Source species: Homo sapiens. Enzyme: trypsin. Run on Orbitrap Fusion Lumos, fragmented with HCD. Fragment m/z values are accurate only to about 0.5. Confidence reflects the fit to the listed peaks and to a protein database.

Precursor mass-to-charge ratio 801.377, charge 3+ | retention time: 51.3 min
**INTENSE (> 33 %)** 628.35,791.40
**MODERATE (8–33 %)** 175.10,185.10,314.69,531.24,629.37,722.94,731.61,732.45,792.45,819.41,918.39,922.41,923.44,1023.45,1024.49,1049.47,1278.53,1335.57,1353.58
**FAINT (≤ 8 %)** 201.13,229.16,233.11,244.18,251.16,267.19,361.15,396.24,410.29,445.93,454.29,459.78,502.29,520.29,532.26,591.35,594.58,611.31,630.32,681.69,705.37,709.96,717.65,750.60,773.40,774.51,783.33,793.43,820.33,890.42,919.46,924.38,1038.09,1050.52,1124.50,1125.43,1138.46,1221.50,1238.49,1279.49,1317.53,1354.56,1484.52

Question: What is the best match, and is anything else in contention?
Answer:
  KDLYANNVMS[+27.9949]GGTTMYPGIADR - very likely

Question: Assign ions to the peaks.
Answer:
175.10 → y1
361.15 → y3
531.24 → y5
628.35 → y6
314.69 → y6(2+)
791.40 → y7
396.24 → y7(2+)
922.41 → y8
1023.45 → y9
1124.50 → y10
1238.49 → y12
1353.58 → y13
1484.52 → y14
244.18 → b2
520.29 → b4
705.37 → b6
819.41 → b7
410.29 → b7(2+)
918.39 → b8
459.78 → b8(2+)
1049.47 → b9
1221.50 → b11
1278.53 → b12
773.40 → y7-18
1335.57 → y13-18
783.33 → y15-18(2+)
502.29 → b4-18
890.42 → a8
532.26 → y5 13C
629.37 → y6 13C
820.33 → b7 13C
919.46 → b8 13C
923.44 → y8 13C
1024.49 → y9 13C
1050.52 → b9 13C
1125.43 → y10 13C
1279.49 → b12 13C
1354.56 → y13 13C

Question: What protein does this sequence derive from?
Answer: Actin, alpha skeletal muscle (ACTA1, P68133), residues 293 to 314.

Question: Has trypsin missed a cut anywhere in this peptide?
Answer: 1 in total, after K1.